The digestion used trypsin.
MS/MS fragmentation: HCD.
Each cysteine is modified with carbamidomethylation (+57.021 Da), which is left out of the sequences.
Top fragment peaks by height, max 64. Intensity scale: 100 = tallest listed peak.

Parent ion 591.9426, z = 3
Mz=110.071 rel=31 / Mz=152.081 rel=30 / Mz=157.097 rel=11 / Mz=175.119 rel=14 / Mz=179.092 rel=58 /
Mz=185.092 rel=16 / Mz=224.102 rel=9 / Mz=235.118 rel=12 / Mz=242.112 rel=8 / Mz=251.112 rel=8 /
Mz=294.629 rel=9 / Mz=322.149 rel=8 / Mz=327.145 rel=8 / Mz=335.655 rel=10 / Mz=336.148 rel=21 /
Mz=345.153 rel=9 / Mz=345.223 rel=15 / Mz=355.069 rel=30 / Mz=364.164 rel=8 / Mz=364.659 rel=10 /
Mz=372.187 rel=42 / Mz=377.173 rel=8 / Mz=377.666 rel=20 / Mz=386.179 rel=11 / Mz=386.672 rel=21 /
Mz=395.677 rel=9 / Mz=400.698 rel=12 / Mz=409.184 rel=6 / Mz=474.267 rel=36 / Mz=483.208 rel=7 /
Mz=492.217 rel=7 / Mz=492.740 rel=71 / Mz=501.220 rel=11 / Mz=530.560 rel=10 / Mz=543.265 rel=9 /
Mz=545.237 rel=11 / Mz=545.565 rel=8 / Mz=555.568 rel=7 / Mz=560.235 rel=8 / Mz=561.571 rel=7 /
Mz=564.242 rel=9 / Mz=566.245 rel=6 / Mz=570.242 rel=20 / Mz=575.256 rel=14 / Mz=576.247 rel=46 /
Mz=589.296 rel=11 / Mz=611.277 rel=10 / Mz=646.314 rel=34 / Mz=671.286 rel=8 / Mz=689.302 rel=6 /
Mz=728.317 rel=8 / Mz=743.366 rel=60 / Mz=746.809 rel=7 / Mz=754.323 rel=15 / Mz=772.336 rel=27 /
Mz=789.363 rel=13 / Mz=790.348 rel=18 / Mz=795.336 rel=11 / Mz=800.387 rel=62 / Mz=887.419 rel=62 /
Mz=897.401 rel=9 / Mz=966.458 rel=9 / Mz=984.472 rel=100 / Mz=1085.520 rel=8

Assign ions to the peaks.
110.071 → imm(H)
152.081 → a1
157.097 → int PS-CO
175.119 → y1
185.092 → int PS
224.102 → int PSG-H2O
242.112 → int PSG
251.112 → b4++
294.629 → b5++
322.149 → int PSH
336.148 → b6-H2O++
345.153 → b6++
345.223 → y3
364.164 → b3
372.187 → y7++
386.672 → b7-H2O++
395.677 → b7++
400.698 → y8++
409.184 → int PSHS
474.267 → y4
483.208 → b4-H2O
492.740 → y10++
501.220 → b4
543.265 → y11++
570.242 → b5-H2O
589.296 → y5
611.277 → int PSHSTT
646.314 → y6
671.286 → b6-H2O
689.302 → b6
743.366 → y7
772.336 → b7-H2O
789.363 → y16-NH3++
790.348 → b7
800.387 → y8
887.419 → y9
966.458 → y10-H2O
984.472 → y10
1085.520 → y11

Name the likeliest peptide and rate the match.
(+42.01)-HPSHSTTPSGPGDEVAR
ID confidence: 0.99

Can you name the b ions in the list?
b3, b4, b5, b6 and b7.

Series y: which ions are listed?
y1, y3, y4, y5, y6, y7, y8, y9, y10 and y11.